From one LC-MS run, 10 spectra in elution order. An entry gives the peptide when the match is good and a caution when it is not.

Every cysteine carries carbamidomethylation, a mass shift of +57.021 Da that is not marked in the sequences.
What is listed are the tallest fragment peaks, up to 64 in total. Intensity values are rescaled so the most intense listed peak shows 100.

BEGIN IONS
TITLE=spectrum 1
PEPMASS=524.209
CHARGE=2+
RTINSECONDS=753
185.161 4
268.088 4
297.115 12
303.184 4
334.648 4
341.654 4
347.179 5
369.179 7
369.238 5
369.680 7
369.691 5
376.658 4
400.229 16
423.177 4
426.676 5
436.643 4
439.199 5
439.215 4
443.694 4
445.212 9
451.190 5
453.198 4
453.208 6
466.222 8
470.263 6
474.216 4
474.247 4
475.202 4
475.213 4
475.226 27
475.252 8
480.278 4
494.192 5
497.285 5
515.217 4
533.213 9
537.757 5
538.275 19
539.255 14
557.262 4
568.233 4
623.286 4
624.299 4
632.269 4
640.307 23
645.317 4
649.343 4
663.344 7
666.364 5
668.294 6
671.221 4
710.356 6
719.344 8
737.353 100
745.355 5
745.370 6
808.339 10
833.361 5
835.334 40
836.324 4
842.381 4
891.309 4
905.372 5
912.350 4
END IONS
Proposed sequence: [-17.0265]-QQGPSS[+79.9663]PQR (confidence 65%) / [-17.0265]-QQGPS[+79.9663]SPQR (confidence 20%)
Protein's organism: Homo sapiens
Peak annotations (first sequence): 297.115 (b3); 400.229 (y3); 475.226 (precursor-98^2+); 515.217 (precursor-18^2+); 710.356 (y7-98); 808.339 (y7)

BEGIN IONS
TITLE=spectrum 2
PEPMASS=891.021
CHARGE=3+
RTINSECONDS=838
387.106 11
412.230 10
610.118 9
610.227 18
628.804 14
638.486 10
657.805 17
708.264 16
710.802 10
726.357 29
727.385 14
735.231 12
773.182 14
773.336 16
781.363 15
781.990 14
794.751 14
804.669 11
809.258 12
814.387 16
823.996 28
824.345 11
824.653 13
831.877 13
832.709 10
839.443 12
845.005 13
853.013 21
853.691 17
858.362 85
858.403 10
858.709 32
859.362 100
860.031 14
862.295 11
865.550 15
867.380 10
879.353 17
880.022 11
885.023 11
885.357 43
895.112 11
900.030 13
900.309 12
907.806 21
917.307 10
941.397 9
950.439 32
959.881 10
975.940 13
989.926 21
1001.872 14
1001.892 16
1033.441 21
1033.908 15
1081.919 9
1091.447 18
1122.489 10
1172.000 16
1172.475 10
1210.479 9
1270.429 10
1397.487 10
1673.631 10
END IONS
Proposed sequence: SDGACDSPS[+79.9663]SDKENSSQIAQDHQK (confidence 25%) / SDGACDSPSS[+79.9663]DKENSSQIAQDHQK (confidence 20%) / SDGACDSPSSDKENSS[+79.9663]QIAQDHQK (confidence 20%) / SDGACDSPSSDKENS[+79.9663]SQIAQDHQK (confidence 20%)
Protein's organism: Homo sapiens
Peak annotations (first sequence): 412.230 (y3); 726.357 (y6); 809.258 (b15^2+); 814.387 (y14^2+); 839.443 (y7); 858.362 (precursor-98^3+); 885.023 (precursor-18^3+); 885.357 (precursor-17^3+); 907.806 (b17-18^2+); 941.397 (y16^2+); 959.881 (b19-98^2+); 989.926 (y17^2+); 1033.441 (y18^2+)

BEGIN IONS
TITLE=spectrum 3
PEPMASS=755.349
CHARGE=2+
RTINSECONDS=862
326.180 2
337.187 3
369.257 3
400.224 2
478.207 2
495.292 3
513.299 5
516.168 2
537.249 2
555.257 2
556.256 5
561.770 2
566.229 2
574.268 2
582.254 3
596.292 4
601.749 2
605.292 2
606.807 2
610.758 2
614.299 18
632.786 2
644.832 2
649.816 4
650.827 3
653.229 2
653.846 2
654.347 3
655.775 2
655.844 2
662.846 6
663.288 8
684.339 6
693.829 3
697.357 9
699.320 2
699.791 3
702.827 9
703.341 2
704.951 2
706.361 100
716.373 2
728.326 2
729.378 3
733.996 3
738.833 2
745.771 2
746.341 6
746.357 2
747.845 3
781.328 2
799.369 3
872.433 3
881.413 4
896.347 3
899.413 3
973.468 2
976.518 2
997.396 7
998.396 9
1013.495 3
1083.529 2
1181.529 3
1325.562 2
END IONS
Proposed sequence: LAGSALTDKHS[+79.9663]DKS (confidence 90%) / LAGSALTDKHSDKS[+79.9663] (confidence 5%)
Chemical formula: C59H101N18O26P
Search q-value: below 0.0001
Protein's organism: Homo sapiens
Peak annotations (first sequence): 400.224 (b5); 495.292 (b6-18); 513.299 (b6); 516.168 (y4); 555.257 (y5-98); 582.254 (y10-18^2+); 614.299 (y12-98^2+); 649.816 (y13-98^2+); 653.229 (y5); 653.846 (b13-98^2+); 654.347 (b13-98^2+ iso1); 663.288 (y12^2+); 693.829 (b13-18^2+); 702.827 (b13^2+); 706.361 (precursor-98^2+); 729.378 (b8); 746.341 (precursor-18^2+); 781.328 (y6); 896.347 (y7); 899.413 (y8-98); 976.518 (b10-18); 997.396 (y8); 1083.529 (y10-98); 1181.529 (y10); 1325.562 (y12)

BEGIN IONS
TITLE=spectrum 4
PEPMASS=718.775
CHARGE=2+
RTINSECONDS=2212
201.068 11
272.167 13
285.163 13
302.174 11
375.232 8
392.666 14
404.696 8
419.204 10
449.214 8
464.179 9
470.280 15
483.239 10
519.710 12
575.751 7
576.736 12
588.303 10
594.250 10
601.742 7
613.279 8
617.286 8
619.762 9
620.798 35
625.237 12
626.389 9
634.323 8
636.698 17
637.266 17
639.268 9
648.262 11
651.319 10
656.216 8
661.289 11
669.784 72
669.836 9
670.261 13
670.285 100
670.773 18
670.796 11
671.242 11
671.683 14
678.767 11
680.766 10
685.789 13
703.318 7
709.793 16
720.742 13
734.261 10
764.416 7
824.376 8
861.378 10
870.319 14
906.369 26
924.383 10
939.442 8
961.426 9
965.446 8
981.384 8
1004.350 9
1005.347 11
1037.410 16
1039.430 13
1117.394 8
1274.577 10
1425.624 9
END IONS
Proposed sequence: TSLMS[+79.9663]AES[+79.9663]PTPR (confidence 90%) / TSLMS[+79.9663]AESPT[+79.9663]PR (confidence 5%)
Chemical formula: C52H91N15O26P2S
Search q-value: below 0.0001
Protein's organism: Homo sapiens
Peak annotations (first sequence): 272.167 (y2); 302.174 (b3); 470.280 (y4); 575.751 (y10-98^2+); 637.266 (y5); 669.784 (precursor-98^2+); 670.285 (precursor-98^2+ iso1); 671.242 (b6); 906.369 (y8-98); 1004.350 (y8); 1005.347 (y8 iso1); 1037.410 (y9-98); 1117.394 (y9-18)

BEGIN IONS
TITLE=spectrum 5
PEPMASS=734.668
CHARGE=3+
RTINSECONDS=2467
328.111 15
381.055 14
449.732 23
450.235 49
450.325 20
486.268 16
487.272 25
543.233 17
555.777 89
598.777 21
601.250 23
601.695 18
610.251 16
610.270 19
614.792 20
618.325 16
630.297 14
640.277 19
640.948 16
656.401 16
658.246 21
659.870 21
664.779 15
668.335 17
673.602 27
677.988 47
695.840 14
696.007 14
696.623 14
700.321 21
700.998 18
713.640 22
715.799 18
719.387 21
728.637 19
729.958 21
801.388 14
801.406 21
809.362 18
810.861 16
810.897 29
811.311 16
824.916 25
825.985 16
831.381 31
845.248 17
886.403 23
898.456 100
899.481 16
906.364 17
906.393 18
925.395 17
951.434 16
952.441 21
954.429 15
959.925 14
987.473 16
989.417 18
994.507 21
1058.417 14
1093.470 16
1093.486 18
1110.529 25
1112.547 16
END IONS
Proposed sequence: S[+79.9663]STRPPSIADPDPSDLPVDR (confidence 30%) / SS[+79.9663]TRPPSIADPDPSDLPVDR (confidence 25%) / SSTRPPS[+79.9663]IADPDPSDLPVDR (confidence 25%) / SST[+79.9663]RPPSIADPDPSDLPVDR (confidence 10%)
Protein's organism: Homo sapiens
Peak annotations (first sequence): 328.111 (internal-DPD); 449.732 (y8^2+); 486.268 (y4); 555.777 (y10^2+); 640.277 (y12-17^2+); 695.840 (b14-98^2+); 801.406 (y7); 898.456 (y8); 906.393 (b8); 994.507 (b10-98); 1110.529 (y10)

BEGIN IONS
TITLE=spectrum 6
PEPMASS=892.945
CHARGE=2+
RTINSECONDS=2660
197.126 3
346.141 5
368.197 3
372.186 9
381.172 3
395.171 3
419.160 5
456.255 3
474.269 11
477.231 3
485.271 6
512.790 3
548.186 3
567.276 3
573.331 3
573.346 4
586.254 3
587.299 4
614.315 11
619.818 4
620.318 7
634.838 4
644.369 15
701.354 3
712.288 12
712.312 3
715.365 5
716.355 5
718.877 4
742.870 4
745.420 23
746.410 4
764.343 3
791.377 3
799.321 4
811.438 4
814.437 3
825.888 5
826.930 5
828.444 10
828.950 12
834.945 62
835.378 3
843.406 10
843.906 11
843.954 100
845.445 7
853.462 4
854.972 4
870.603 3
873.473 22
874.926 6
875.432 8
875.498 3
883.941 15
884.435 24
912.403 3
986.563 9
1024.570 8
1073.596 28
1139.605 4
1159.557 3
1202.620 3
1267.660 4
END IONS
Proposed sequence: KSSS[+79.9663]LESLQTAVAEVR (confidence 60%) / KS[+79.9663]SSLESLQTAVAEVR (confidence 20%) / KSS[+79.9663]SLESLQTAVAEVR (confidence 20%)
Protein's organism: Homo sapiens
Peak annotations (first sequence): 372.186 (b4-98); 456.255 (y4-18); 474.269 (y4); 485.271 (b5-98); 573.331 (y5); 614.315 (b6-98); 644.369 (y6); 701.354 (b7-98); 712.288 (b6); 745.420 (y7); 799.321 (b7); 814.437 (b8-98); 843.954 (precursor-98^2+); 873.473 (y8); 883.941 (precursor-18^2+); 884.435 (precursor-17^2+); 912.403 (b8); 986.563 (y9); 1073.596 (y10); 1202.620 (y11)

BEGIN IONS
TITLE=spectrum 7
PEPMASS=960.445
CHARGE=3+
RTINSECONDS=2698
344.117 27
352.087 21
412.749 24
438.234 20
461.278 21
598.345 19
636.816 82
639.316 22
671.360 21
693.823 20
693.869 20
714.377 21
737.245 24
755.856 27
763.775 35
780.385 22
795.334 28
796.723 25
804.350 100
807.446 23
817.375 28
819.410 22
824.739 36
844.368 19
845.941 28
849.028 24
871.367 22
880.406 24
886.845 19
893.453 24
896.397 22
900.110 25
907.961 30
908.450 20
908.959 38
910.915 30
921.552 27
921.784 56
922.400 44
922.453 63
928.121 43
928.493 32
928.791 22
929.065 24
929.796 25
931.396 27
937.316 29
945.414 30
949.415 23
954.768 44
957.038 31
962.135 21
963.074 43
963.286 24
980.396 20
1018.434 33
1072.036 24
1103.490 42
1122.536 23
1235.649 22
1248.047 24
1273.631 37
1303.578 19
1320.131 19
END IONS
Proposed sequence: NQS[+79.9663]PTEAEKPASSSLPSS[+79.9663]PPPQLLTR (confidence 45%) / NQS[+79.9663]PTEAEKPASSSLPS[+79.9663]SPPPQLLTR (confidence 30%)
Peak annotations (first sequence): 352.087 (internal-PSS[+79.9663]); 412.749 (y7^2+); 461.278 (y8^2+); 636.816 (y11^2+); 737.245 (b6); 780.385 (y14^2+); 795.334 (b15-18^2+); 804.350 (b15^2+); 844.368 (b16-17^2+); 896.397 (b17^2+); 907.961 (y17^2+); 921.552 (y8); 937.316 (b8); 954.768 (precursor-17^3+); 1072.036 (y20^2+)

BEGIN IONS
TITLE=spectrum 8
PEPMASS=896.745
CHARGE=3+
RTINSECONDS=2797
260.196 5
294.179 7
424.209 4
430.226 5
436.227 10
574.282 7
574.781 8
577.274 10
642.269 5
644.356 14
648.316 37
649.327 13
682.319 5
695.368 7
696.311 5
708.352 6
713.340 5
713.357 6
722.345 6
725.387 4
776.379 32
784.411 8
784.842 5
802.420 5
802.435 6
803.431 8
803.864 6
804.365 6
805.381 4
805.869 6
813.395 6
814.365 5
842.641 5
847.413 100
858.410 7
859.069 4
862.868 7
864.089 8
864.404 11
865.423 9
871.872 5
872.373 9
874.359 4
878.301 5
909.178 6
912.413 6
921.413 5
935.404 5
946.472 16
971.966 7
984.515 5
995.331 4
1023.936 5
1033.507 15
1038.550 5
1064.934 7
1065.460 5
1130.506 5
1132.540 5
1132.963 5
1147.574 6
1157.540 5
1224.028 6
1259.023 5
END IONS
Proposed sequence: IQTSLTSAS[+79.9663]LGSADENSVAQADDSLK (confidence 55%) / IQTSLTS[+79.9663]ASLGSADENSVAQADDSLK (confidence 20%) / IQTSLTSASLGS[+79.9663]ADENSVAQADDSLK (confidence 20%)
Protein's organism: Homo sapiens
Peak annotations (first sequence): 260.196 (y2); 424.209 (y8^2+); 430.226 (b4); 574.282 (y11^2+); 574.781 (y11^2+ iso1); 577.274 (y5); 644.356 (b6); 648.316 (y6); 696.311 (y13^2+); 776.379 (y7); 784.411 (b8-18); 802.435 (b8); 803.864 (y16^2+); 804.365 (y16^2+ iso1); 847.413 (y8); 864.089 (precursor-98^3+); 935.404 (y18-17^2+); 946.472 (y9); 984.515 (b10-98); 1033.507 (y10); 1064.934 (y21-17^2+); 1065.460 (b10-17); 1130.506 (y11-17); 1147.574 (y11); 1224.028 (y24^2+)

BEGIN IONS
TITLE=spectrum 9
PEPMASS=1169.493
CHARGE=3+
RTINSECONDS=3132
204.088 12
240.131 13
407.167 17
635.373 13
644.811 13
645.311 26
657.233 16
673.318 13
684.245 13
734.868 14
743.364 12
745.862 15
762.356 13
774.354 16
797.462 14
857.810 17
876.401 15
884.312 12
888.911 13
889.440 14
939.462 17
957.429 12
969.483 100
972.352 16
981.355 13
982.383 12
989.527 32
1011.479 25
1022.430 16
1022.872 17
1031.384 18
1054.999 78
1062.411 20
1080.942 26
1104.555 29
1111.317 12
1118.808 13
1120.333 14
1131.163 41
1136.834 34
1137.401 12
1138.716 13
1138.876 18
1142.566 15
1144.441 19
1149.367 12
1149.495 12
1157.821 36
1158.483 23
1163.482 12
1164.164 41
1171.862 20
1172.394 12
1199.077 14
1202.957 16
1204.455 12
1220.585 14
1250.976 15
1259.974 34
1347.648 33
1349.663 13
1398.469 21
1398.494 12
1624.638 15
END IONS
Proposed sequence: RCS[+79.9663]VTS[+79.9663]MESTVSSGTQTTVQDDPEQFEVIK (confidence 50%) / RCSVT[+79.9663]S[+79.9663]MESTVSSGTQTTVQDDPEQFEVIK (confidence 20%) / RCS[+79.9663]VT[+79.9663]SMESTVSSGTQTTVQDDPEQFEVIK (confidence 10%)
Peak annotations (first sequence): 635.373 (y5); 684.245 (b5); 884.312 (b7-98); 939.462 (y16^2+); 989.527 (y8); 1011.479 (y18^2+); 1054.999 (y19^2+); 1104.555 (y9); 1111.317 (b8); 1136.834 (precursor-98^3+); 1144.441 (b20^2+); 1163.482 (precursor-18^3+); 1250.976 (b22-17^2+); 1347.648 (y11); 1398.494 (b11)

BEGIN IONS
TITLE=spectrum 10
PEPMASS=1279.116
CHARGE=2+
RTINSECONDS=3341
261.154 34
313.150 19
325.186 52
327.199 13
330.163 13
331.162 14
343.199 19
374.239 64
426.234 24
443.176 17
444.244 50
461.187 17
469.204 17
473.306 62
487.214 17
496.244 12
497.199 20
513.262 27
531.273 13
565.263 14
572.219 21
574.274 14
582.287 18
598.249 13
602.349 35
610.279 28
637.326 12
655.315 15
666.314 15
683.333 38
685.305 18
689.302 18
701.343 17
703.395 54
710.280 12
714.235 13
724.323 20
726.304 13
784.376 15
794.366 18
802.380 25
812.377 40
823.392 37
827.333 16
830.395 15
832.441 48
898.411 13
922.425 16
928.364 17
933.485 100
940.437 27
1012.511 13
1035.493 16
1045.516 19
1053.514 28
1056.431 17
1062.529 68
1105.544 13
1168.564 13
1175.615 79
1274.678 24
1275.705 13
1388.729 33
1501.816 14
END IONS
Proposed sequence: LTQTSS[+79.9663]TEQLNVLETETEVLNK (confidence 50%) / LTQTSST[+79.9663]EQLNVLETETEVLNK (confidence 45%) / LTQTS[+79.9663]STEQLNVLETETEVLNK (confidence 5%)
Protein's organism: Homo sapiens
Peak annotations (first sequence): 261.154 (y2); 313.150 (internal-TQT-18); 325.186 (b3-18); 327.199 (internal-LNV); 330.163 (internal-TEV); 331.162 (internal-TQT); 343.199 (b3); 374.239 (y3); 426.234 (b4-18); 444.244 (b4); 461.187 (internal-ETET); 473.306 (y4); 513.262 (b5-18); 531.273 (b5); 602.349 (y5); 701.343 (b7-98); 703.395 (y6); 830.395 (b8-98); 832.441 (y7); 928.364 (b8); 933.485 (y8); 1045.516 (y9-17); 1056.431 (b9); 1062.529 (y9); 1175.615 (y10); 1274.678 (y11); 1388.729 (y12); 1501.816 (y13)

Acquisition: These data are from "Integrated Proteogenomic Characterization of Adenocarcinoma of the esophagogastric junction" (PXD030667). Material from Homo sapiens was analysed. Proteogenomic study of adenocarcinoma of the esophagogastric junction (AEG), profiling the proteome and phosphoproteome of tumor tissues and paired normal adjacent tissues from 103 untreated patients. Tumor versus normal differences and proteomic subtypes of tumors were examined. Proteolytic enzyme: trypsin. Analysis was carried out on autoflex.